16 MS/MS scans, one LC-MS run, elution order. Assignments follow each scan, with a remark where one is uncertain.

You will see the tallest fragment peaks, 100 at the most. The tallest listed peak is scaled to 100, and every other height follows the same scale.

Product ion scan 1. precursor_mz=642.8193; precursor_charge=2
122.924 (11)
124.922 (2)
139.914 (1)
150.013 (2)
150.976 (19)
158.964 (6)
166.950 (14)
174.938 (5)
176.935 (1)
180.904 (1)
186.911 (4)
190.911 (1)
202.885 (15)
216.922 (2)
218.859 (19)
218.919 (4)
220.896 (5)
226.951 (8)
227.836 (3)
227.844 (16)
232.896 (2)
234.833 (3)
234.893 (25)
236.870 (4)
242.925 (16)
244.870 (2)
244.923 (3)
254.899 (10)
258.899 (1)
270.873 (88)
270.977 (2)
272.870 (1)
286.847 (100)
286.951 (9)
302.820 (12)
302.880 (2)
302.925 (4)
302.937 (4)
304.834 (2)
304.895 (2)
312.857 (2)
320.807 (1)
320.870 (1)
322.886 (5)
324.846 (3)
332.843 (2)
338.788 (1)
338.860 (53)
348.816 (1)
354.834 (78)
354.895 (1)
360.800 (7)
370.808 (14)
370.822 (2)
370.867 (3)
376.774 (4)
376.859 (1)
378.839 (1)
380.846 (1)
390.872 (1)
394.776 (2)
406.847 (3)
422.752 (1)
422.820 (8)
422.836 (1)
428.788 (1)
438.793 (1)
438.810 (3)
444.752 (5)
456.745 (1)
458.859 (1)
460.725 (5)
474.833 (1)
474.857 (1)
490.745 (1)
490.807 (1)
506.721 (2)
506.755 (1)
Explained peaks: -
Best match: unknown

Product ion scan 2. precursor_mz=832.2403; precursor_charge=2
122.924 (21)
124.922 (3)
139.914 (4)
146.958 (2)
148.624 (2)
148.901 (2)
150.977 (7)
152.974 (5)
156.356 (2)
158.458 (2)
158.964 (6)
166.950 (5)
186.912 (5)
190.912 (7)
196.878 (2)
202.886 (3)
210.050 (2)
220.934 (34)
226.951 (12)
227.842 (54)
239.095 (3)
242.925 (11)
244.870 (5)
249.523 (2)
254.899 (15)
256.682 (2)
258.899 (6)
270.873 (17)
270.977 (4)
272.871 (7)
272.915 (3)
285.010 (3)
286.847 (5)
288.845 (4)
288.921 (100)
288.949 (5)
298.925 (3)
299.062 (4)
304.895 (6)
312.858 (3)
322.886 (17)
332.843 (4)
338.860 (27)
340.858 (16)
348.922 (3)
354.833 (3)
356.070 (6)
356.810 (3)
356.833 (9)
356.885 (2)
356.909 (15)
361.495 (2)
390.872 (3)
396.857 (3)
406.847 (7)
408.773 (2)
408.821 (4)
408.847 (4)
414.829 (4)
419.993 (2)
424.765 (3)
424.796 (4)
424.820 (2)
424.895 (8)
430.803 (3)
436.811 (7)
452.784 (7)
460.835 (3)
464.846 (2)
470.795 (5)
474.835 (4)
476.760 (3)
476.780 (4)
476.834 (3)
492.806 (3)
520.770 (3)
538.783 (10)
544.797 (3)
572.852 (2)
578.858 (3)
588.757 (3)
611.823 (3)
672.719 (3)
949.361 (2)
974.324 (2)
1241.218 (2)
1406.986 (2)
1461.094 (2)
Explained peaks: -
Best match: no reliable match

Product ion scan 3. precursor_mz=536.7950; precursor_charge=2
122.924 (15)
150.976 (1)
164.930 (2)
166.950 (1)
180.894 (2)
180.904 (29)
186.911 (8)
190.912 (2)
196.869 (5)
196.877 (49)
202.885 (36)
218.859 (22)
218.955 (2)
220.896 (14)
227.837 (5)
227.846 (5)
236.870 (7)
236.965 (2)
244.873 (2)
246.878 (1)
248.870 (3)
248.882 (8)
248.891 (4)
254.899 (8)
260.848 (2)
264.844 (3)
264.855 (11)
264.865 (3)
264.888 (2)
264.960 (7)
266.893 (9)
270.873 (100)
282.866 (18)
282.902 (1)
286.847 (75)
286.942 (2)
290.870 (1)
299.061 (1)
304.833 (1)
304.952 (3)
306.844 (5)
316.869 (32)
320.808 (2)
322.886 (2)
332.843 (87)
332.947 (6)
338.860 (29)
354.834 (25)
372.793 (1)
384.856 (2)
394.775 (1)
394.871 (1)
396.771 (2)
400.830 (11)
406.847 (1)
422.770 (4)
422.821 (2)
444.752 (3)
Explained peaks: -
Best match: not identified

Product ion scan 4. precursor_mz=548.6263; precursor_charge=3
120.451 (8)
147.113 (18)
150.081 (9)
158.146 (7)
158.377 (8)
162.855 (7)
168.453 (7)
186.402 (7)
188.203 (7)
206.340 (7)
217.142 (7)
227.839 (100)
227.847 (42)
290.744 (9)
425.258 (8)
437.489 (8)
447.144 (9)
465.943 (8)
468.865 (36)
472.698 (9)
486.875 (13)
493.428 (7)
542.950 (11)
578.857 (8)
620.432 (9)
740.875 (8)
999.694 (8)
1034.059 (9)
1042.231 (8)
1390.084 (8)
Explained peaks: -
Best match: none found

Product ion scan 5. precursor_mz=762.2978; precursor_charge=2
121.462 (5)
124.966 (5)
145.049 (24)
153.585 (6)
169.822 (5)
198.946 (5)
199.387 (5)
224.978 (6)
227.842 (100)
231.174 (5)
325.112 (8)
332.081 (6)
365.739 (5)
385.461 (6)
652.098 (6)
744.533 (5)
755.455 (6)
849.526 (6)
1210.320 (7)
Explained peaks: -
Best match: unassigned

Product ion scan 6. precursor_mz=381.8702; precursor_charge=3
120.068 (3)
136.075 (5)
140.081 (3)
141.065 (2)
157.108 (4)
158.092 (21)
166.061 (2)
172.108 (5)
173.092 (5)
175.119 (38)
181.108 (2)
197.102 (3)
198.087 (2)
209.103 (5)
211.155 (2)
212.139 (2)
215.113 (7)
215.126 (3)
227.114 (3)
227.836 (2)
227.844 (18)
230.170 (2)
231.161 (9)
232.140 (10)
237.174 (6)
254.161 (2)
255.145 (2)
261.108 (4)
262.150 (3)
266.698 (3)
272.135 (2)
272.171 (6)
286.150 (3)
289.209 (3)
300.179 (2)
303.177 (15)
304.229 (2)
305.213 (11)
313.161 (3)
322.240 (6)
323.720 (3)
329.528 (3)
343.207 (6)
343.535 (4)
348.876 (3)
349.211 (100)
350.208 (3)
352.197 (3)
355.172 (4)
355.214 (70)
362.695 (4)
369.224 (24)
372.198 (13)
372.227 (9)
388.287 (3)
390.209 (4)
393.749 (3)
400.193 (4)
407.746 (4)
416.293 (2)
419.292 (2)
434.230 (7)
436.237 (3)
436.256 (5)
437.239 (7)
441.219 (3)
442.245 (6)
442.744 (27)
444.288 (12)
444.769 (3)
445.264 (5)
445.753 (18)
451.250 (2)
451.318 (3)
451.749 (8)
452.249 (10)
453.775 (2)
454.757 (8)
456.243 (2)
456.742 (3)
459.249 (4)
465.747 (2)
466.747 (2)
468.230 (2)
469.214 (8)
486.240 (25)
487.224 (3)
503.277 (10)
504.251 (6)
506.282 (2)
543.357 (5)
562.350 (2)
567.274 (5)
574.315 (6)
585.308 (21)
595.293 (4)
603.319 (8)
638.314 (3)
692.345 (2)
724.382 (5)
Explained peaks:
ion	m/z
y1 +R	175.119
y2 +P	272.171
y3 +P	369.224
y4 +H	506.282
y6 +DA	692.345
b1 +[+304.2071]-M[+15.9949]	452.249
b2 +D	567.274
b3 +A	638.314
y1-18	157.108
y1-17	158.092
y2-18	254.161
y2-17	255.145
y3-17	352.197
b2-64	503.277
b3-64	574.315
whole tag	305.213
Best match: [+304.2071]-M[+15.9949]DAHPPR (0.60); anything else (0.40)

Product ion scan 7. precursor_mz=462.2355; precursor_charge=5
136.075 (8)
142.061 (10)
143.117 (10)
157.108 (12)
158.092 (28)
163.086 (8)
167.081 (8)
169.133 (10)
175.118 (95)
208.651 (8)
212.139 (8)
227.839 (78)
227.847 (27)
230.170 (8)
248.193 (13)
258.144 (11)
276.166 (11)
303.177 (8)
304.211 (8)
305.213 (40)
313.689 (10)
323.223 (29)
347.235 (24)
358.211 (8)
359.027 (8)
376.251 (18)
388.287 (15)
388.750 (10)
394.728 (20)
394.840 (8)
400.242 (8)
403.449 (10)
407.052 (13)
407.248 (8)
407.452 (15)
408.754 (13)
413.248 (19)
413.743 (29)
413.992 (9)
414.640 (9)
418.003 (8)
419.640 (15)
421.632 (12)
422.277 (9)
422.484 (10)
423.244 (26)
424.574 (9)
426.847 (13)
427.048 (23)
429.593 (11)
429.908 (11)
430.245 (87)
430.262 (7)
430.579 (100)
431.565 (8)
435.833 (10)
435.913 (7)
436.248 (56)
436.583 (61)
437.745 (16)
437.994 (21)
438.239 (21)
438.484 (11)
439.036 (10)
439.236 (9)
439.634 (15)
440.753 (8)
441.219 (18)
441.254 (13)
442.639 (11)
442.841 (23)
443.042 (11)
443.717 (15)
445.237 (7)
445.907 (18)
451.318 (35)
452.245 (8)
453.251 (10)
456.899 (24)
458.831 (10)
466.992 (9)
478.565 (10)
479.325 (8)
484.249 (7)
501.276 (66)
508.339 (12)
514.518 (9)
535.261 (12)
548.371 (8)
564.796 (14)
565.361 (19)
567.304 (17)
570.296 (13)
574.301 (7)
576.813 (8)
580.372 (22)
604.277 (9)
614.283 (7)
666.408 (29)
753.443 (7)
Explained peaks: -
Best match: unknown

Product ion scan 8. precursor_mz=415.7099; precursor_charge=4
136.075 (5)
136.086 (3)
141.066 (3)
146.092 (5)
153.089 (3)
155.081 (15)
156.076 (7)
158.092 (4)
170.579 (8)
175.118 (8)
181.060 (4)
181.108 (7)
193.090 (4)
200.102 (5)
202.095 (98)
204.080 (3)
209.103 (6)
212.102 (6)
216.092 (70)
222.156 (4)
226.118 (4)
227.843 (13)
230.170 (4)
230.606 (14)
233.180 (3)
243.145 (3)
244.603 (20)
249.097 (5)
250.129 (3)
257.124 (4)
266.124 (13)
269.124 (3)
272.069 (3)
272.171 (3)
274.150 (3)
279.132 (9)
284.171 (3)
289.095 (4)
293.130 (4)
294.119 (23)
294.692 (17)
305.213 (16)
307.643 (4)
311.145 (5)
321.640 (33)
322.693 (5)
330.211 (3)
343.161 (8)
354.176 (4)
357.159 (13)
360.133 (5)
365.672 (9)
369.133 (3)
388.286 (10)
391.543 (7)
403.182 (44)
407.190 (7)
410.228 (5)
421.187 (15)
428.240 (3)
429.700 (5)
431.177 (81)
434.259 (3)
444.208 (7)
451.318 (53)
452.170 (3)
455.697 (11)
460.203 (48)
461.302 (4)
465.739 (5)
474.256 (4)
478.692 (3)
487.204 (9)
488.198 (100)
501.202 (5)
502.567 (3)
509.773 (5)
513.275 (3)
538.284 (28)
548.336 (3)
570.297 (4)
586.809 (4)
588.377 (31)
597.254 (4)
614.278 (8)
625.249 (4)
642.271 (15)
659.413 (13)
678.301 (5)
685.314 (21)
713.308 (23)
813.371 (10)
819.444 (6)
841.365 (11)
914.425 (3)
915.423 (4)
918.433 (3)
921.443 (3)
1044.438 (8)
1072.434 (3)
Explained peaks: -
Best match: unknown

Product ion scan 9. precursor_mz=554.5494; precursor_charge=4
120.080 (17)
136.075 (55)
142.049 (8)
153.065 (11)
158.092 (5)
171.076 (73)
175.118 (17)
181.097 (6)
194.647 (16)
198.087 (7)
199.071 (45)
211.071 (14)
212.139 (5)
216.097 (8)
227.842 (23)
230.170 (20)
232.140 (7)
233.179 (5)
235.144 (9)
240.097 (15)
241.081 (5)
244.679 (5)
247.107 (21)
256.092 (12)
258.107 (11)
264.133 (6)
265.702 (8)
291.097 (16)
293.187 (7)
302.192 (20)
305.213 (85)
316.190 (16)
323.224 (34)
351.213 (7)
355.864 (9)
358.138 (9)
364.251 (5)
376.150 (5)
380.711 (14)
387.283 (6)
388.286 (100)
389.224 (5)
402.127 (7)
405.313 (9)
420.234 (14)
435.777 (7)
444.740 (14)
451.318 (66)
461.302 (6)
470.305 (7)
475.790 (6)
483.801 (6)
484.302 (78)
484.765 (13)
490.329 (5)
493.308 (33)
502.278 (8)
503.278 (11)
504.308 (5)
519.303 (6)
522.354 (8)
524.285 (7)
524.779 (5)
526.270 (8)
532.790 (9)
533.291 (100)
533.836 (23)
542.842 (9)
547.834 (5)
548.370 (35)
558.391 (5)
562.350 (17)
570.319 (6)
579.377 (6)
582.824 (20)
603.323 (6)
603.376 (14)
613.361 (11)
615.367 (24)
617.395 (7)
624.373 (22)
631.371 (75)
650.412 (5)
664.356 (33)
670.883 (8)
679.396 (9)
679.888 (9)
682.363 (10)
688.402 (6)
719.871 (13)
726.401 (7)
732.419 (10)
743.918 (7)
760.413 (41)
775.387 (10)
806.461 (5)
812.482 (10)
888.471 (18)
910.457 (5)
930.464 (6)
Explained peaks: -
Best match: unidentified

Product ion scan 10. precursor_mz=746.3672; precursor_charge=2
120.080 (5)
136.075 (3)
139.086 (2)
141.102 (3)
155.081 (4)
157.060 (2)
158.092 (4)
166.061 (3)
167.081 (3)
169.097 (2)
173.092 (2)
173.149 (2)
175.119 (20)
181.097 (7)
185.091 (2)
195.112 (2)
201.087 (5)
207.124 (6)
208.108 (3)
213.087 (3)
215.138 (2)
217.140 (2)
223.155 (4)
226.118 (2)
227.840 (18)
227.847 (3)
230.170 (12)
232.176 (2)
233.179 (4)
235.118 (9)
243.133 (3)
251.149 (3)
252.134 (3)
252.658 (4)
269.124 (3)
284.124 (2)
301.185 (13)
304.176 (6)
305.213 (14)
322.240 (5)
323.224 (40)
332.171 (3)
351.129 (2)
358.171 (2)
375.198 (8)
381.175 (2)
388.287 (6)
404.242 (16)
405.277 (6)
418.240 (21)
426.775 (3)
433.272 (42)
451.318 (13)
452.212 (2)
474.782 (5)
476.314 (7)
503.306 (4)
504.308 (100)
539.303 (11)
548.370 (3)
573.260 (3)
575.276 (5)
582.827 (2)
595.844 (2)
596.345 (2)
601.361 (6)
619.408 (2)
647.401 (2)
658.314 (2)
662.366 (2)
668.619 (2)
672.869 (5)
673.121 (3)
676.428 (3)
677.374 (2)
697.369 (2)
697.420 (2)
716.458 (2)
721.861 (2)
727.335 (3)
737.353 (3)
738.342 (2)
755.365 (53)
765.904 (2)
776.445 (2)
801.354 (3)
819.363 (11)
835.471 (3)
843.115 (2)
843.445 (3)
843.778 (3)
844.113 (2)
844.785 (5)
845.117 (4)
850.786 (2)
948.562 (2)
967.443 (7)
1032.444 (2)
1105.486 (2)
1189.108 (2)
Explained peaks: -
Best match: unassigned

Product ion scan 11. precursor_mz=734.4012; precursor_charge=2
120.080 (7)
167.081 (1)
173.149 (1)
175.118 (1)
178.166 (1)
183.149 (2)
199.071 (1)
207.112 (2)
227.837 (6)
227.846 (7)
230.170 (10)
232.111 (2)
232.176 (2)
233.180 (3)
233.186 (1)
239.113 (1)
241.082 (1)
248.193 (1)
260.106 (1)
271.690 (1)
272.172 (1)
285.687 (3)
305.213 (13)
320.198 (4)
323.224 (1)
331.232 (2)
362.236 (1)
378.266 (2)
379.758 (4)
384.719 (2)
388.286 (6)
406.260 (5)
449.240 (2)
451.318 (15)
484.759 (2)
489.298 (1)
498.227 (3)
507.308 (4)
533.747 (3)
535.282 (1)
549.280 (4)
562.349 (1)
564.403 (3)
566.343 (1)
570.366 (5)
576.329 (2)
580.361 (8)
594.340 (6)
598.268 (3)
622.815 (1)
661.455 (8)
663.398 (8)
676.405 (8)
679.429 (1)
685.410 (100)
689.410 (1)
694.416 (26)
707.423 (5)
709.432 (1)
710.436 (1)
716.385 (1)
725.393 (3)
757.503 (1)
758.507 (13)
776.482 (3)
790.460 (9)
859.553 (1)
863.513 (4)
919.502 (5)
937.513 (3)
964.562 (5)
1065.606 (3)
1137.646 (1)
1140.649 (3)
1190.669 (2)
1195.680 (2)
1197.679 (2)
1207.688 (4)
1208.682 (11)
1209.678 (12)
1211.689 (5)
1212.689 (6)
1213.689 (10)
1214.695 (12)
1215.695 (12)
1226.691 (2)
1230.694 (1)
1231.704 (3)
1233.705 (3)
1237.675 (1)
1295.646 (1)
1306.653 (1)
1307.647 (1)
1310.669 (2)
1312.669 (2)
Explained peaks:
ion	m/z
y1 +K[+304.2071]	451.318
y2 +E	580.361
b1 +[+304.2071]-T	406.260
b2 +T	507.308
b3 +S	594.340
b4 +L	707.423
y2-18	562.349
y3-98	663.398
y4-98	776.482
y5-98	863.513
y6-98	964.562
b2-18	489.298
b3-18	576.329
b4-18	689.410
b5-98	790.460
b6-98	919.502
a1	378.266
a3	566.343
a4	679.429
precursor-98^2+	685.410
precursor-18^2+	725.393
whole tag	305.213
Best match: [+304.2071]-TTSLT[+79.9663]EK[+304.2071] (0.90)
Theoretical neutral mass: 1466.7879 Da
Mass error: -0.0 ppm
Bonds covered: 6 of 6
Protein match: LINE-1 type transposase domain-containing protein 1 (L1TD1, Q5T7N2)
Taxon: Homo sapiens

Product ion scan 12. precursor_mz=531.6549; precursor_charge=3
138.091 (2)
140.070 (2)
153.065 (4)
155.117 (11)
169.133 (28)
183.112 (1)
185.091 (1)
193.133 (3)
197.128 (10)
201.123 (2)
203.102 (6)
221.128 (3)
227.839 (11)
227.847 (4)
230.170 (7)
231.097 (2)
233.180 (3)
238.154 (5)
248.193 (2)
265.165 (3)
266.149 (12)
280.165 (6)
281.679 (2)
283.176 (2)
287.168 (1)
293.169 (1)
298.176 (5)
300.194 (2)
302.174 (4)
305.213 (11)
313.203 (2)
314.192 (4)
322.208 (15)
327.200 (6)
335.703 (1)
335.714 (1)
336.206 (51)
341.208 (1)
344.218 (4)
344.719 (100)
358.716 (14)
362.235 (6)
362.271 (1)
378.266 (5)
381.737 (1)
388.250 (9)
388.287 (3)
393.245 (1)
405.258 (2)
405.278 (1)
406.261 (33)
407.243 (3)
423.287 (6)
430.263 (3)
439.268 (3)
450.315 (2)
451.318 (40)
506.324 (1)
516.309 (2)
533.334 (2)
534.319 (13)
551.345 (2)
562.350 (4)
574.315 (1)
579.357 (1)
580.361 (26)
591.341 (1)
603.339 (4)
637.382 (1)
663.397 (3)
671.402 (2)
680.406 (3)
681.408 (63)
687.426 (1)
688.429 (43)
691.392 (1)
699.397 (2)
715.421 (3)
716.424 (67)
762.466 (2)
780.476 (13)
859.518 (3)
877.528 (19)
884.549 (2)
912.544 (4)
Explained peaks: -
Best match: no peptide assigned

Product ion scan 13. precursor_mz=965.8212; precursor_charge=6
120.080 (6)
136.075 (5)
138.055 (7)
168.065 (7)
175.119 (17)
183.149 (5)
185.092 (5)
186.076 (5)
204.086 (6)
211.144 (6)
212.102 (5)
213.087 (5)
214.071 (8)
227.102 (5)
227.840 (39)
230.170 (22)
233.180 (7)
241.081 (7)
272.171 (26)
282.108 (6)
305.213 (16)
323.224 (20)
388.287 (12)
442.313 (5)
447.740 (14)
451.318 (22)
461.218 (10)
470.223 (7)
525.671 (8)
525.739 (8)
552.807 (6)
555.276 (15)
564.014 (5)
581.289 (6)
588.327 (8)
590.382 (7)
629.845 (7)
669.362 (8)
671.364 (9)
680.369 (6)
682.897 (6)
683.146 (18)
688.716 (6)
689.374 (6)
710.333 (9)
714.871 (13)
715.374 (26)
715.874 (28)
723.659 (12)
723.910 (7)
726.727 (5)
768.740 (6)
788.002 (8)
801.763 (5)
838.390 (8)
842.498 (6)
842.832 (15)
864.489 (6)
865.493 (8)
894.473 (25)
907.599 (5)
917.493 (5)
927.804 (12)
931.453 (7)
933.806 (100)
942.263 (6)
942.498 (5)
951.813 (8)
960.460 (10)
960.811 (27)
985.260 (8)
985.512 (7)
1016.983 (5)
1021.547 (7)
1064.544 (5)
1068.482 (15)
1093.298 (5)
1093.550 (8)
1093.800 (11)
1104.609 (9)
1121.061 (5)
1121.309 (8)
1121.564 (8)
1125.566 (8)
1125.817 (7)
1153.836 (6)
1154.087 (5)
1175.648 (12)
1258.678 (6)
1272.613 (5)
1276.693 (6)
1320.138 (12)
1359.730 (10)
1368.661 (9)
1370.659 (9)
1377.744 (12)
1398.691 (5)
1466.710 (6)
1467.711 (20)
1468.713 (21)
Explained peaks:
ion	m/z
y1 +K[+304.2071]	451.318
y6	1021.547
b2 +[+304.2071]-M[+15.9949]E	581.289
b3 +E	710.333
b4 +Q	838.390
b6 +TE	1068.482
b18-17^2+	1370.659
imm F	120.080
whole tag	305.213
Best match: [+304.2071]-M[+15.9949]EEQTEILQNGFNPEEDK[+304.2071]C[+57.0215]NNC[+57.0215]DQELNK[+304.2071]K[+304.2071]PQDETK[+304.2071] (0.60); anything else (0.40)

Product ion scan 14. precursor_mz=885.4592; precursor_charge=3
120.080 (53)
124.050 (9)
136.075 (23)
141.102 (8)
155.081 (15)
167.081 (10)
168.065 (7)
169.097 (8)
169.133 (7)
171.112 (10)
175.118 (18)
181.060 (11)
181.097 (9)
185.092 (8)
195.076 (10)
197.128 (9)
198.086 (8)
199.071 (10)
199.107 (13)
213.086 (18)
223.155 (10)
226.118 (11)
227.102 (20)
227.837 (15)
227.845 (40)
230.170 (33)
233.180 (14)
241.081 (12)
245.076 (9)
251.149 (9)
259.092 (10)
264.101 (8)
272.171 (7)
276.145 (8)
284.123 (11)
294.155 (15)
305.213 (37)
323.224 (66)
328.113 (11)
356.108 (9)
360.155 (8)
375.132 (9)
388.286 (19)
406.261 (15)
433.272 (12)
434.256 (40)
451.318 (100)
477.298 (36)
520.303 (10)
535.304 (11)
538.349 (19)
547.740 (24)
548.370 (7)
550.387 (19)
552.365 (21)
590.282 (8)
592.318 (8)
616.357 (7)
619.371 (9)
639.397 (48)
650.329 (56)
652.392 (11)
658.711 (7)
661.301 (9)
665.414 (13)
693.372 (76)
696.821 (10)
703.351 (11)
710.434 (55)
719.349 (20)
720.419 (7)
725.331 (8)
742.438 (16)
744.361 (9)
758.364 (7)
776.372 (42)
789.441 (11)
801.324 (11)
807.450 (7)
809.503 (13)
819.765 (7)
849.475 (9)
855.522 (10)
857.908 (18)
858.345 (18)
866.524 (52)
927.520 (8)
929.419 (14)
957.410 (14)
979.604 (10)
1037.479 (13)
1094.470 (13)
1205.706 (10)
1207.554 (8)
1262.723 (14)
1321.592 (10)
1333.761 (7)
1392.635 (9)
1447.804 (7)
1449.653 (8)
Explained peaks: -
Best match: no peptide assigned

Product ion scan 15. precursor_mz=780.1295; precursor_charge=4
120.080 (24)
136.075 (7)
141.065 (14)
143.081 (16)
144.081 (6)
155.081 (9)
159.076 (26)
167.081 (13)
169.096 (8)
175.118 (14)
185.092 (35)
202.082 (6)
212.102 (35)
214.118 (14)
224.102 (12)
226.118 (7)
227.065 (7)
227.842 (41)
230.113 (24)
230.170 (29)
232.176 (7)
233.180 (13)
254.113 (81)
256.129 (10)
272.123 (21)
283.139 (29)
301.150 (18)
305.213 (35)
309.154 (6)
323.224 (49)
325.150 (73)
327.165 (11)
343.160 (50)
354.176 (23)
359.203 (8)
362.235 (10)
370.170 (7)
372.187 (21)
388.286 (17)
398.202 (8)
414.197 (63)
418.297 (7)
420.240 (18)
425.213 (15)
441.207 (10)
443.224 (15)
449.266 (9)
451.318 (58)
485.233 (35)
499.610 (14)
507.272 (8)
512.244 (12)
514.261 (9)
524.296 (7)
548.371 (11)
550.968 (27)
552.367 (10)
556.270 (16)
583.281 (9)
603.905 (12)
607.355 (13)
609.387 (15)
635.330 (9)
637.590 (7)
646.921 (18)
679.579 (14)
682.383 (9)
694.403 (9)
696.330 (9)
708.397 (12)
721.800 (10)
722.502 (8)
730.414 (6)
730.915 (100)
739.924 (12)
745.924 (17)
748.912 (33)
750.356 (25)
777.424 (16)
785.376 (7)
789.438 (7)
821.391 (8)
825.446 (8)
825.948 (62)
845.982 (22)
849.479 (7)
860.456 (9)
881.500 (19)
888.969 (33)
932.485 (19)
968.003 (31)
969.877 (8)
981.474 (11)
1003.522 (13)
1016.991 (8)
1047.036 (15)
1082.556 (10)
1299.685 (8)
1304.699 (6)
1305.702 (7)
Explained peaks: -
Best match: no reliable match

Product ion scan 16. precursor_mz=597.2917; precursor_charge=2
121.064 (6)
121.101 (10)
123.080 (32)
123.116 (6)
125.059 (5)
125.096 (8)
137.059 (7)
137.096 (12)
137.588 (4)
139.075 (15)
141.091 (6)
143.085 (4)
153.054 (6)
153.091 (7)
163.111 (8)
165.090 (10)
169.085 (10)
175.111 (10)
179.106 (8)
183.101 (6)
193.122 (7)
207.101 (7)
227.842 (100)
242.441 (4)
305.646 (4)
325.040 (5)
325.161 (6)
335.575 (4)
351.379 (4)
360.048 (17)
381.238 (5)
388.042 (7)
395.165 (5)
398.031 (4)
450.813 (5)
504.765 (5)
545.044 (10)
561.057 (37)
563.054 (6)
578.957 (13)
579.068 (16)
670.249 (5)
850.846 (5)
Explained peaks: -
Best match: unidentified

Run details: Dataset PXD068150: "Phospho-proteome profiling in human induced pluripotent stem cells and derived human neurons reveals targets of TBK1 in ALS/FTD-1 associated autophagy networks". Taxonomy: Homo sapiens. Conditions of this sample: method: TMTpro 18-plex, Orbitrap HCD MS2. The enzyme used for digestion was trypsin. Peptide fragmentation: HCD.